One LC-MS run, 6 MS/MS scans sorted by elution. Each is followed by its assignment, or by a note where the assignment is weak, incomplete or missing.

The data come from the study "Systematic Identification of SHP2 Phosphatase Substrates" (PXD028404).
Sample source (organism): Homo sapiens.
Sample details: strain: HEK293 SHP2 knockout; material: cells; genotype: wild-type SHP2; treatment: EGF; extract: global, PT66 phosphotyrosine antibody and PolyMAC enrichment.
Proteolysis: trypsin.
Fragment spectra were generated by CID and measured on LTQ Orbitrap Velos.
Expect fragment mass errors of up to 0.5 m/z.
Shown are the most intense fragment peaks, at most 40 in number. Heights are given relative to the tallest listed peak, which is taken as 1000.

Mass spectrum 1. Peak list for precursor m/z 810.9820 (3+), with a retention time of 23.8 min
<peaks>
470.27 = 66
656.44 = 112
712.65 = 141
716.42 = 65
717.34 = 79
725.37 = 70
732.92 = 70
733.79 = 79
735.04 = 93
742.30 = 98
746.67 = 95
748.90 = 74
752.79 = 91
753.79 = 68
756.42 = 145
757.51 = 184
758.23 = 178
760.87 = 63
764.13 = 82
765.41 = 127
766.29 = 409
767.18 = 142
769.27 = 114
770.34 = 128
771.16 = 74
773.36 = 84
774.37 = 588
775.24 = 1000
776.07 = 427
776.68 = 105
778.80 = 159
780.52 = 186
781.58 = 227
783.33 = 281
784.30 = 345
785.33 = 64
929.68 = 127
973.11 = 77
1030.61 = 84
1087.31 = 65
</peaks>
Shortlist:
#1 NGSLDS[Phospho]PGKQDTEEDEEEDEK	55%
#2 NGSLDSPGKQDT[Phospho]EEDEEEDEK	20%
Positional isomers that this scan does not fully resolve.
Peaks accounted for (first sequence): 656.44 = b13-H3PO4^2; 773.36 = y20^3; 1030.61 = y17^2; 973.11 = y16^2; 470.27 = b5-NH3; 1087.31 = y18^2; 760.87 = b14-H2O^2

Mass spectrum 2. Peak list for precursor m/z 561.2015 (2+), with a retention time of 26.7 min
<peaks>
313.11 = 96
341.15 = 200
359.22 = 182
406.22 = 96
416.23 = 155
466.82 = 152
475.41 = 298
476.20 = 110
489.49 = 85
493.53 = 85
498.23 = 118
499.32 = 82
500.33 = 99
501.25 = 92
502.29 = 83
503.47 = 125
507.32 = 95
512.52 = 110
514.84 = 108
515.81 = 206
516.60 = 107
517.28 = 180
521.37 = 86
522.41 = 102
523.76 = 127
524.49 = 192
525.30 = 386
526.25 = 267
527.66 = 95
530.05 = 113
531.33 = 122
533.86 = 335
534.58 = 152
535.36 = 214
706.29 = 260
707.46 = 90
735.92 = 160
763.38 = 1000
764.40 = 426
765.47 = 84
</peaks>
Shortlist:
#1 DGWGGY[Phospho]GSDK	95%
Peaks accounted for: 763.38 = y7; 764.40 = y7 isotope; 475.41 = y8^2; 706.29 = y6; 341.15 = b3-H2O; 359.22 = b3; 416.23 = b4; 406.22 = y4; 707.46 = y6 isotope

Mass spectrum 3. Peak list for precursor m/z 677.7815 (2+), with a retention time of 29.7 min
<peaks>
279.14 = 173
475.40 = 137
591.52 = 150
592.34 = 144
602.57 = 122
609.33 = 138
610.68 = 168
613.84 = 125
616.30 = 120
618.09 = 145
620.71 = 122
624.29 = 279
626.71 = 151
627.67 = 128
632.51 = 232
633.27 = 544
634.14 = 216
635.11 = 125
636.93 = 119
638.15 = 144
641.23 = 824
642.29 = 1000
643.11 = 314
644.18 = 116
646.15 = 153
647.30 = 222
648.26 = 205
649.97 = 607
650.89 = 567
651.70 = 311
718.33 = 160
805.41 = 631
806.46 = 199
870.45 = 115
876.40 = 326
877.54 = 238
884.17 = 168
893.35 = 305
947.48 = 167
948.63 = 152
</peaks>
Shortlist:
#1 YDEAASY[Phospho]IQSK	85%
Peaks accounted for: 805.41 = y6; 876.40 = y7; 806.46 = y6 isotope; 279.14 = b2; 947.48 = y8; 718.33 = y5; 609.33 = a6; 475.40 = y4

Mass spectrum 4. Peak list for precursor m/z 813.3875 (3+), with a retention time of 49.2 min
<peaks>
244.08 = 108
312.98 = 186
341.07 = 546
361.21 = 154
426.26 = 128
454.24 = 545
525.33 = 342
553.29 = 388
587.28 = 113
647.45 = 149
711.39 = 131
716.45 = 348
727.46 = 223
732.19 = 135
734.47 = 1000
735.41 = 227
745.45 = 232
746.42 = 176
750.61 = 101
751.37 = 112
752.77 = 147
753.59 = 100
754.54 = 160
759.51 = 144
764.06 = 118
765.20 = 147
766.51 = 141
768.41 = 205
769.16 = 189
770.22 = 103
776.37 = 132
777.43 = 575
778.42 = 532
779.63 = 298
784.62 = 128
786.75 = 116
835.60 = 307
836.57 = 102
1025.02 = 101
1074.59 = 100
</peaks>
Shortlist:
#1 LC[+58.0055]DFGSASHVADNDITPYLVSR	90%
Peaks accounted for: 734.47 = y6; 835.60 = y7; 735.41 = y6 isotope; 361.21 = y3; 732.19 = y13^2; 836.57 = y7 isotope; 1025.02 = y19^2

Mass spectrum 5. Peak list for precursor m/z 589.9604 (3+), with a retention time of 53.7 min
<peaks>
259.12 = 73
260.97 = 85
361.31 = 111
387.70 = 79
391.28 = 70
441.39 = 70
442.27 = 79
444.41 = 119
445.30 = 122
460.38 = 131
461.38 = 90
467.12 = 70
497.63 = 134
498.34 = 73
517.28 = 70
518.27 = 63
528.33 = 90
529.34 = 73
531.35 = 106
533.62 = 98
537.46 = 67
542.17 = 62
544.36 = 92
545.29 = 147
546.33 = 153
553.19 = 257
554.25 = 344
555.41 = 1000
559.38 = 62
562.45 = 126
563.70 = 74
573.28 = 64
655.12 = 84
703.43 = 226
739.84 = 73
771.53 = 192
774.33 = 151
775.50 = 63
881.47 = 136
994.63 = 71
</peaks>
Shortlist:
#1 IINEPTAAAIAY[Phospho]GLDR	90%
Peaks accounted for: 703.43 = y5; 771.53 = y14^2; 774.33 = y6; 881.47 = b9; 460.38 = y4; 444.41 = y7^2; 533.62 = b11^2; 655.12 = b12^2; 387.70 = y6^2; 739.84 = b14^2; 994.63 = b10; 441.39 = b9^2; 775.50 = y6 isotope

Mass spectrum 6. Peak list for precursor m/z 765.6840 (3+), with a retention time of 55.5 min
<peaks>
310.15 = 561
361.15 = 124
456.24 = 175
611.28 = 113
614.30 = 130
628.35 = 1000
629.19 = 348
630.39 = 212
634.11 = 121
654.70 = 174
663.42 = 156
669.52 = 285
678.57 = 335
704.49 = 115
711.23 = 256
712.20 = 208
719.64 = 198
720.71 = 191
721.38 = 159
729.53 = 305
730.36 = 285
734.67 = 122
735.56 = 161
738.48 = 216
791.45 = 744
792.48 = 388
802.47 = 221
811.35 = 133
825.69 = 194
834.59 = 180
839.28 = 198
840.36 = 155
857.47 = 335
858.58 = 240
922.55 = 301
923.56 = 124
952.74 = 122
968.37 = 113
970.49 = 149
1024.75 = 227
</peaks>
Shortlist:
#1 DLY[Phospho]ANTVLSGGTTMYPGIADR	85%
Peaks accounted for: 628.35 = y6; 791.45 = y7; 792.48 = y7 isotope; 629.19 = y6 isotope; 678.57 = b13-H2O^2; 857.47 = b7; 922.55 = y8; 825.69 = b15-H2O^2; 834.59 = b15^2; 456.24 = y4-H2O; 663.42 = y13^2; 970.49 = b8; 361.15 = y3; 923.56 = y8 isotope; 968.37 = b18^2